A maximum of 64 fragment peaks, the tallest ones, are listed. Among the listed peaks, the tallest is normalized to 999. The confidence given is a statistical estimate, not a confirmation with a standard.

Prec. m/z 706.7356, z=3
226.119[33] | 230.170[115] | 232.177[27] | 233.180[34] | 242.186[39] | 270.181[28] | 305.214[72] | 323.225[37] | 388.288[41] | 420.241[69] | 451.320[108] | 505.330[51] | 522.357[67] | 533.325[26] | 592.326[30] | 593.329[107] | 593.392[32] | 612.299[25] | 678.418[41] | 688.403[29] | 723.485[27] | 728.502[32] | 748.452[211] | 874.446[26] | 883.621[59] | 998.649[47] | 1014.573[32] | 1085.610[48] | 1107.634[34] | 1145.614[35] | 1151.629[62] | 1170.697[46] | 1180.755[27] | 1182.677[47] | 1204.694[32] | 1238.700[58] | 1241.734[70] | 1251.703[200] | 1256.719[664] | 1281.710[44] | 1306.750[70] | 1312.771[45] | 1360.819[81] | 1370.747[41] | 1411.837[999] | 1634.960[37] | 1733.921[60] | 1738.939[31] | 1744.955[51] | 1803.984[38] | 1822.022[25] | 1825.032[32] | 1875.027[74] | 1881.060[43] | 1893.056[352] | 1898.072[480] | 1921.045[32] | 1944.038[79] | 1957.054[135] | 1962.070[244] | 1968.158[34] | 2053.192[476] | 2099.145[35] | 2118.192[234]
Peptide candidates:
1. (tmtpro)-DIM(ox)EEK(tmtpro)PEAK(tmtpro)	90%
Backbone bonds with an ion: 6 of 9; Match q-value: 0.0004; Protein's organism: Rattus norvegicus; Order not fixed by the main ion series: M3-E5, P7-E8
Matched peaks:
451.320  y1
522.357  y2
748.452  y4
1180.755  y5
420.241  b1
533.325  b2
1370.747  b6
1634.960  y9-CH4SO
874.446  b5-CH4SO
1306.750  b6-CH4SO
505.330  a2
2118.192  precursor
305.214  tag ion

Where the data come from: Derived from Rattus norvegicus. The sample: material: hippocampus; time: young adult (8 weeks old at start); tmt mix: ethanol gavage and water gavage rats; fraction: 19. Digestion was done with trypsin. Instrument used: Q Exactive HF.